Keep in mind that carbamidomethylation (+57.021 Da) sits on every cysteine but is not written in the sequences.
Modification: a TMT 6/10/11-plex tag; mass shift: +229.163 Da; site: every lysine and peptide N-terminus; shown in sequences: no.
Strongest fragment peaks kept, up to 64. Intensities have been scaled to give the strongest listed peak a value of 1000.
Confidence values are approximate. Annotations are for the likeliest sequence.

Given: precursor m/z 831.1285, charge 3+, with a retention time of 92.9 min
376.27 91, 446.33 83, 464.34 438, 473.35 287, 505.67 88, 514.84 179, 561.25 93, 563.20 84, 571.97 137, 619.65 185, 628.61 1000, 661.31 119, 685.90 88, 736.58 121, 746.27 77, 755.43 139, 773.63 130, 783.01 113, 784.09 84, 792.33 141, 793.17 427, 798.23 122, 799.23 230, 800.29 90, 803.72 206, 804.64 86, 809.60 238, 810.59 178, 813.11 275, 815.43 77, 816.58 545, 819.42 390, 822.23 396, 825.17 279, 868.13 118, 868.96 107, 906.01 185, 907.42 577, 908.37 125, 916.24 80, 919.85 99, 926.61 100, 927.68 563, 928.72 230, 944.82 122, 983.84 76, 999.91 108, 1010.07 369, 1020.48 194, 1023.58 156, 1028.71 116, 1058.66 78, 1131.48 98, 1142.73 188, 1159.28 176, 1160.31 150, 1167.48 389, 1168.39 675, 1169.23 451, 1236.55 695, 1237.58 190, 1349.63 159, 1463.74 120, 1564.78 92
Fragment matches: 376.27 is y1; 473.35 is y2; 927.68 is y4; 464.34 is y4(2+); 1028.71 is y5; 514.84 is y5(2+); 1142.73 is y6; 571.97 is y6(2+); 628.61 is y7(2+); 685.90 is y8(2+); 736.58 is y9(2+); 793.17 is y10(2+); 916.24 is y12(2+); 1023.58 is y14(2+); 446.33 is b2; 661.31 is b4; 792.33 is b5; 907.42 is b6; 1020.48 is b7; 561.25 is b8(2+); 1236.55 is b9; 1349.63 is b10; 1463.74 is b11; 1564.78 is b12; 783.01 is b12(2+); 1010.07 is b14(2+); 1058.66 is b15(2+); 825.17 is prec-H2O(3+); 908.37 is b6+i; 928.72 is y4+i; 1237.58 is b9+i
Candidate: SESQMDITDINTPKPK
Conf.: 99%
Mods: only the fixed ones
Formula: C99[13C]12H186N23[15N]3O35S
Error: +1.1 ppm
Intensity explained: 54%
Bonds covered: 12 of 15
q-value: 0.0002
Taxon: Homo sapiens
Neutral mass: 2490.364 Da

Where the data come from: This sample is of Homo sapiens origin. Digestion was done with trypsin. Mass spectrometer: Orbitrap Fusion Lumos. Fragmentation method: CID. The fragment scans are low resolution (about ±0.5 m/z).